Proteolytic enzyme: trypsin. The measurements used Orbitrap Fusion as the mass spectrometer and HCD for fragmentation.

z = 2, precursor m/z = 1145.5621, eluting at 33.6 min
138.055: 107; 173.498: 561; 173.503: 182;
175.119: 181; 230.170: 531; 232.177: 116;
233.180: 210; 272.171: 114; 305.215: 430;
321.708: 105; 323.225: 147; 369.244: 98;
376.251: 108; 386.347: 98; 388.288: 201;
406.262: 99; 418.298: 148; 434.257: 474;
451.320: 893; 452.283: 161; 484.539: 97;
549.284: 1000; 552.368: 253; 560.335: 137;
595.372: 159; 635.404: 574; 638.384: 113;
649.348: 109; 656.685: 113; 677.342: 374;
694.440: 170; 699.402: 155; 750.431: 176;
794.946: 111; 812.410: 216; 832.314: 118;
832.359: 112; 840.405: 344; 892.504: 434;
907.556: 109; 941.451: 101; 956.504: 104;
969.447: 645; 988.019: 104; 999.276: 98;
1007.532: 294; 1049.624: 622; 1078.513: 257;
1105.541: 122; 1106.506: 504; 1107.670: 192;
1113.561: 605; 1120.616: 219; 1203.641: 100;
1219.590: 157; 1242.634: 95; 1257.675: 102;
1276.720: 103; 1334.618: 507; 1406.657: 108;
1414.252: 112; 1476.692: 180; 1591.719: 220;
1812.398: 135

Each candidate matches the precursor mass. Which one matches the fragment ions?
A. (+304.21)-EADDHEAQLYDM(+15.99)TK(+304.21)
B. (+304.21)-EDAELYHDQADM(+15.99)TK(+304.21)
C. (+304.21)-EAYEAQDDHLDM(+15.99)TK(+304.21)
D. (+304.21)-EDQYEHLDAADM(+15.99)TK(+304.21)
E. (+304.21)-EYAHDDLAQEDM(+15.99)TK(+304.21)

Pick D, (+304.21)-EDQYEHLDAADM(+15.99)TK(+304.21). The b and y ions that match come to 6 for A, 7 for B, 6 for C, 14 for D and 7 for E.

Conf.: very high
Assigned peaks: 305.215 -> intact tag; 406.262 -> a1; 434.257 -> b1; 451.320 -> y1; 549.284 -> b2; 552.368 -> y2; 635.404 -> y3-CH4SO; 649.348 -> a3; 677.342 -> b3; 699.402 -> y3; 750.431 -> y4-CH4SO; 812.410 -> a4; 840.405 -> b4; 892.504 -> y6-CH4SO; 941.451 -> a5; 956.504 -> y6; 969.447 -> b5; 1007.532 -> y7-CH4SO; 1078.513 -> a6; 1106.506 -> b6; 1113.561 -> precursor-CH4SO++; 1120.616 -> y8-CH4SO; 1219.590 -> b7; 1257.675 -> y9-CH4SO; 1334.618 -> b8; 1476.692 -> b10; 1591.719 -> b11